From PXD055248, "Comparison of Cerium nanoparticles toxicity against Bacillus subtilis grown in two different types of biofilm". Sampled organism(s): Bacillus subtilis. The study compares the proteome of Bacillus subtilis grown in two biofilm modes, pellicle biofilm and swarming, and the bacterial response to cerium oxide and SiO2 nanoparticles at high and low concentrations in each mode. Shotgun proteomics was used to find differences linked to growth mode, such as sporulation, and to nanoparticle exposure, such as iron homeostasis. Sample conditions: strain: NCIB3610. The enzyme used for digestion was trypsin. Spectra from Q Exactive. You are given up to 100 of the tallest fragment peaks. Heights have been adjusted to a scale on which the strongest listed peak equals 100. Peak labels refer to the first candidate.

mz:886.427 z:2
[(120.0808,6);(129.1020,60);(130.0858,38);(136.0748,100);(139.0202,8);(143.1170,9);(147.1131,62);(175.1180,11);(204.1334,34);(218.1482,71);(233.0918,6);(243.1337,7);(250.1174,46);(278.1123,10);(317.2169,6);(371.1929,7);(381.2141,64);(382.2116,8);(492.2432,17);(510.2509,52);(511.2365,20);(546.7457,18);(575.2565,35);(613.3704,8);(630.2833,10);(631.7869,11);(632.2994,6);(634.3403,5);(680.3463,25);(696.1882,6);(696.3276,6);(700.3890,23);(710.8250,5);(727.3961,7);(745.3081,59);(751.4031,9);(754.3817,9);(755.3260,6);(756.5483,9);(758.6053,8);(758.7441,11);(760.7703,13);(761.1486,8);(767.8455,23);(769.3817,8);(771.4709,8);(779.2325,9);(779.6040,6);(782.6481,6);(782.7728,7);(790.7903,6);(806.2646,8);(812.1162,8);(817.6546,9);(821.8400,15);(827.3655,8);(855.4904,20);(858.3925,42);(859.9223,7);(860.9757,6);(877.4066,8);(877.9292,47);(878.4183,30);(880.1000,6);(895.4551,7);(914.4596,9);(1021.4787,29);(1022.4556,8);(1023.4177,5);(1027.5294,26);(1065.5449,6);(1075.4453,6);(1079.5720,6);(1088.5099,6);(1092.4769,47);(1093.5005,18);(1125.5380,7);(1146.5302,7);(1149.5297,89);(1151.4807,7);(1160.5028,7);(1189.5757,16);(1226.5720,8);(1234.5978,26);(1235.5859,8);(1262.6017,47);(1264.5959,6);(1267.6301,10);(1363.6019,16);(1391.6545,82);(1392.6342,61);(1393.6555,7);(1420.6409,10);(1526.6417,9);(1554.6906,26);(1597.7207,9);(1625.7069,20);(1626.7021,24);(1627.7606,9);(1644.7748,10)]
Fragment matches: 129.1020 y1-18 | 130.0858 y1-17 | 136.0748 imm(Y) | 147.1131 y1 | 218.1482 y2 | 243.1337 int(IE) | 371.1929 int(AGIE) | 381.2141 y3 | 492.2432 y4-18 | 510.2509 y4 | 511.2365 b8^2 | 546.7457 b9^2 | 575.2565 b10^2 | 630.2833 b5 | 696.3276 b12^2 | 745.3081 b6 | 751.4031 y7 | 858.3925 b7 | 877.4066 precursor-18^2 | 877.9292 precursor-17^2 | 914.4596 y8 | 1021.4787 b8 | 1027.5294 y9 | 1092.4769 b9 | 1125.5380 y10-17 | 1149.5297 b10 | 1234.5978 a11 | 1262.6017 b11 | 1391.6545 b12 | 1554.6906 b13 | 1597.7207 y14-18
Candidate: RENTEDIYAGIEYAK
Probability: 99%
PTMs: none | Calculated mass: 1770.8424 Da | Backbone bonds with an ion: 10 of 14 | From protein: Isocitrate dehydrogenase [NADP] (icd, P39126) | Taxon: Bacillus subtilis